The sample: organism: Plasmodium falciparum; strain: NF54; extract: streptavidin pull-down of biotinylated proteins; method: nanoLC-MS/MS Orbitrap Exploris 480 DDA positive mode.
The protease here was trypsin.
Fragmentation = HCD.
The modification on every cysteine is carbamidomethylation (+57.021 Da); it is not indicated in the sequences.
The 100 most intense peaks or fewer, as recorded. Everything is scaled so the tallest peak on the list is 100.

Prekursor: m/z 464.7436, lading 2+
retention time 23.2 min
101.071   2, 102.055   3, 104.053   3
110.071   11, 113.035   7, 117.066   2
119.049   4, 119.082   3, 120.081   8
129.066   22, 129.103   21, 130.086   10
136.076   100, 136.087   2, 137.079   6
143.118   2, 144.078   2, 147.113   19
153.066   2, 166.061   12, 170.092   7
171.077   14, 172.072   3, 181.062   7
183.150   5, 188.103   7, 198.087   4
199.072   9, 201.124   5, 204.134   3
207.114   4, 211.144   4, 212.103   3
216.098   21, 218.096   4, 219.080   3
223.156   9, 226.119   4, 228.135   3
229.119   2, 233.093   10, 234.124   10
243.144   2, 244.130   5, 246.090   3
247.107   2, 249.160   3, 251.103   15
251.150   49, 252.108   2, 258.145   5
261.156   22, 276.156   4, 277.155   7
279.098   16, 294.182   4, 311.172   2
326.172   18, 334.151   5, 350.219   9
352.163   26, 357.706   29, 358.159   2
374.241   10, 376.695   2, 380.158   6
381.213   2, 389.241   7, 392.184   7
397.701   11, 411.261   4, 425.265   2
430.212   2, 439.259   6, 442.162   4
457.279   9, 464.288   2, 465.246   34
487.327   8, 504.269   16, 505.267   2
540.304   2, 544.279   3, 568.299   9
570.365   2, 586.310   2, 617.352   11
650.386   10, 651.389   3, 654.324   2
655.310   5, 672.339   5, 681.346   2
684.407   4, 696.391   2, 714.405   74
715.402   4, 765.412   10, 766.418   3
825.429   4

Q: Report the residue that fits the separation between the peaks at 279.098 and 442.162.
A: The difference is 163.064, which corresponds to tyrosine (Y), residue mass 163.063.

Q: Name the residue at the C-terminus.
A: K, that is, lysine.

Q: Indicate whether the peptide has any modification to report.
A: No, there is none to report.

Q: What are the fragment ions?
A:
m/z 129.103: y1-H2O
m/z 130.086: y1-NH3
m/z 136.076: immonium Y
m/z 137.079: immonium Y iso1
m/z 147.113: y1
m/z 243.144: y2-H2O
m/z 244.130: y2-NH3
m/z 251.103: a2
m/z 252.108: a2 iso1
m/z 261.156: y2
m/z 279.098: b2
m/z 374.241: y3
m/z 392.184: int. DYL
m/z 442.162: b3
m/z 487.327: y4
m/z 505.267: int. DYLI
m/z 650.386: y5
m/z 651.389: y5 iso1
m/z 765.412: y6
m/z 766.418: y6 iso1

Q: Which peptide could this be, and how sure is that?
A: YDYLINK
Conf.: 99%

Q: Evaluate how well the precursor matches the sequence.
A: By calculation the m/z is 464.7424, which means an error of +2.7 ppm.

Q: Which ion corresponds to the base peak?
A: The ion observed at m/z 136.076 is immonium Y. It represents the immonium ion of tyrosine.